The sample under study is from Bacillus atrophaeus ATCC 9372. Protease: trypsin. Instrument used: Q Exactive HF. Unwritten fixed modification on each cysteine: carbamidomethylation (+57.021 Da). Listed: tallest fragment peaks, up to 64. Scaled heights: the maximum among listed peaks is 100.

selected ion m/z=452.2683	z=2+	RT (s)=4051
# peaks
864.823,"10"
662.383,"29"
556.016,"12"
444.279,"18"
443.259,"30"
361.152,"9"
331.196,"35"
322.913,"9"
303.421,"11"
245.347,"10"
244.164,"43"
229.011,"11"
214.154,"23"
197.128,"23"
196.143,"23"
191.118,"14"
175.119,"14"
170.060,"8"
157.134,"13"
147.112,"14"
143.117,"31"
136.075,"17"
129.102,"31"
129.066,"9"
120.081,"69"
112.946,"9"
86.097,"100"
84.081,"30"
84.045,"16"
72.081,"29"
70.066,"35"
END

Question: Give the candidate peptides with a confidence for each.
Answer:
1. QIAFISPK | secure

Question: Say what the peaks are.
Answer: {"147.112": "y1", "244.164": "y2", "331.196": "y3", "444.279": "y4", "662.383": "y6", "129.102": "y1-H2O", "214.154": "a2", "443.259": "precursor-H2O++", "70.066": "P immonium", "84.045": "Q-NH3 immonium", "84.081": "K-NH3 immonium", "86.097": "L/I immonium", "120.081": "F immonium"}